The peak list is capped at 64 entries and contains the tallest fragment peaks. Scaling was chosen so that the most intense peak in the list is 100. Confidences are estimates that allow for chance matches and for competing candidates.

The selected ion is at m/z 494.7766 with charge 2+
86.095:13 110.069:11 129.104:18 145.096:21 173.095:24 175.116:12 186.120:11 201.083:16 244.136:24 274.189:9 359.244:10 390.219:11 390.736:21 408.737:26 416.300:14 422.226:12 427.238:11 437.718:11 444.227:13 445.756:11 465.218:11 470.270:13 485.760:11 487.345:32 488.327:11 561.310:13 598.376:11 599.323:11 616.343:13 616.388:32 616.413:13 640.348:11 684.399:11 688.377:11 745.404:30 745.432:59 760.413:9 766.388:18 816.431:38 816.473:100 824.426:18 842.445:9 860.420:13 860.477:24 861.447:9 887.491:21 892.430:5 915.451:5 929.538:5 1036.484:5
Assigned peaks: {"416.300": "y3", "487.345": "y4", "616.388": "y5", "745.432": "y6", "816.473": "y7", "408.737": "y7²⁺", "887.491": "y8", "173.095": "b2", "244.136": "b3", "842.445": "b8", "129.104": "y1-H2O", "598.376": "y5-H2O", "824.426": "b8-H2O", "145.096": "a2", "86.095": "immonium L/I"}
Candidate: TAAEEALRK (99%)
Modifications: none
Mass error: +3.8 ppm
Explained intensity: 49%
Backbone bonds with an ion: 7 of 8
Protein match: Laminin subunit gamma-1 (LAMC1, P11047)
Order not fixed by the main ion series: L7-R8

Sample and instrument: Organism(s): Homo sapiens. Deep one-shot shotgun proteome profiling of an adult human dermal fibroblast cell line using a two-meter monolithic silica C18 capillary column without prefractionation. Triplicate measurements were merged to build a customised protein database for a project on iPS cells. enzyme=trypsin. Instrument used: TripleTOF 5600.